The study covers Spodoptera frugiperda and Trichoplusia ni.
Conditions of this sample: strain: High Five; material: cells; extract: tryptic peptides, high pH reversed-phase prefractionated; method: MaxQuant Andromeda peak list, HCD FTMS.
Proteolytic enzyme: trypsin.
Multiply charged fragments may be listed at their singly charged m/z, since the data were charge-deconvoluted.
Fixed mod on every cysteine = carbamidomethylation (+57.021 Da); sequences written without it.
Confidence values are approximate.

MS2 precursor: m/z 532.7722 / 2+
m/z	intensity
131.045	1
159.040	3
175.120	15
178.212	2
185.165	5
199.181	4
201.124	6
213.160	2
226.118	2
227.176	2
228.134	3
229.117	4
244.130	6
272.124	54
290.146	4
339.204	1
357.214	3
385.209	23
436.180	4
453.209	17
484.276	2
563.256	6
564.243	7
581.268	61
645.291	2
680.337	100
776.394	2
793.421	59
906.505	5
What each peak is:
175.120 y(1)+
290.146 y(2)+
453.209 y(3)+
581.268 y(4)+
680.337 y(5)+
793.421 y(6)+
906.505 y(7)+
159.040 b(1)+
272.124 b(2)+
385.209 b(3)+
484.276 b(4)+
436.180 y(3)-NH3+
563.256 y(4)-H2O+
564.243 y(4)-NH3+
776.394 y(6)-NH3+
131.045 a(1)+
244.130 a(2)+
357.214 a(3)+
185.165 internal-LV-CO
199.181 internal-IL-CO
213.160 internal-LV
227.176 internal-IL
228.134 internal-VQ
Top candidate: [Carbamyl]-DILVQYDR
How sure: 0.90
Could also be: none found
Modifications: carbamylation on the N-terminus
Calculated mass: 1063.5298 Da
Error: +0.0 ppm
Cleavages seen: 7 of 7
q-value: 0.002
Neutral mass: 1063.530 Da
Stretches of unproven order: none